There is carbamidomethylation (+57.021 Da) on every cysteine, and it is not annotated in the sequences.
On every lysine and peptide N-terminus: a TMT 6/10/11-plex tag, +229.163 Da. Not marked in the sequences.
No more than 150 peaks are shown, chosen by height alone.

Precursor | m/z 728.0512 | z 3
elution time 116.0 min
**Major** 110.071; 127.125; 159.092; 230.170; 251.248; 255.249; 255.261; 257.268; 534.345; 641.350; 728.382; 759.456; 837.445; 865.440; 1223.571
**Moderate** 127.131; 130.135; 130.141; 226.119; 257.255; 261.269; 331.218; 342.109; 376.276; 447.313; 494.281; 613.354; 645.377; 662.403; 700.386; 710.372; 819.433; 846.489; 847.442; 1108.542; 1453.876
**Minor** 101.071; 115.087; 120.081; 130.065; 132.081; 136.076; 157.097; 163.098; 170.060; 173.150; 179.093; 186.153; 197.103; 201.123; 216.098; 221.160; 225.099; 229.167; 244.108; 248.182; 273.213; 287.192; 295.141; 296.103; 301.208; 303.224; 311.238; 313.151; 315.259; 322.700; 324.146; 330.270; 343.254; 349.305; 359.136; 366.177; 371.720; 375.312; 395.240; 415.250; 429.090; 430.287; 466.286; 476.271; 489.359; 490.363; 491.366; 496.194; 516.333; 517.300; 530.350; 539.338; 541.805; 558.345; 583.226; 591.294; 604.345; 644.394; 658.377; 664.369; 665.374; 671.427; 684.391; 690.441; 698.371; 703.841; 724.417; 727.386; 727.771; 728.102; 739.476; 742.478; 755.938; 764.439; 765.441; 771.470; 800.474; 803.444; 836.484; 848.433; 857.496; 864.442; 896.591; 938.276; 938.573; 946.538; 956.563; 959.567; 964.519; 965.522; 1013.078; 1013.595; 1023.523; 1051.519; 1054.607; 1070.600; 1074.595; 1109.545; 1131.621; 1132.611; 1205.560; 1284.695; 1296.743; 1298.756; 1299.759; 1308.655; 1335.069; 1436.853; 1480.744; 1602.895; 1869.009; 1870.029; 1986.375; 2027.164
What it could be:
- TYFSHWGDLSPQSAK (confident, 99%)
PTMs: only the fixed ones | Formula: C95[13C]8H150N22[15N]2O28 | Error: +2.6 ppm | Intensity explained: 55% | Backbone bonds with an ion: 13 of 14 | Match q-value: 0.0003 | Protein: Hemoglobin subunit alpha-B-like (A0A3Q2FW46) | Residues: 42-56 | Protein's organism: Cyprinodon variegatus | Measured neutral mass: 2181.132 Da | Residues whose order the peaks leave open: S4-H5
Peaks accounted for: 101.071 imm Q, 110.071 imm H, 120.081 imm F, 127.125 tag reporter, 127.131 tag reporter, 130.135 tag reporter, 130.141 tag reporter, 136.076 imm Y, 159.092 imm W, 197.103 int. SH-CO, 201.123 int. LS, 216.098 int. QS, 225.099 int. SH, 226.119 int. PQ, 230.170 whole tag, 244.108 int. WG, 295.141 int. SPQ-H2O, 303.224 a1, 313.151 int. SPQ, 322.700 y4-H2O 2+, 324.146 int. HW, 331.218 b1, 359.136 int. WGD, 371.720 y5-NH3 2+, 376.276 y1, 430.287 y2-NH3, 447.313 y2, 466.286 a2, 476.271 b2-H2O, 494.281 b2, 496.194 int. HWGD, 516.333 y3-H2O, 534.345 y3, 613.354 a3, 641.350 b3, 644.394 y4-H2O, 645.377 y4-NH3, 662.403 y4, 710.372 b4-H2O, 759.456 y5, 837.445 a5, 846.489 y6, 865.440 b5, 959.567 y7, 1023.523 a6, 1051.519 b6, 1074.595 y8, 1108.542 b7, 1109.545 b7 13C, 1131.621 y9, 1205.560 b8-H2O, 1223.571 b8

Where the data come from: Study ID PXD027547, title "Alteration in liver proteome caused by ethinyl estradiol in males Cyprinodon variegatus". Taxonomy: Cyprinodon variegatus. Sample conditions: run type: fraction series; material: liver; sex: male; TMT mix: 5 ethinyl estradiol 100 ng/L pools and 5 solvent control (DMSO) pools; time: 7 days exposure. The sample was digested using trypsin. Data acquired on LTQ Orbitrap Elite.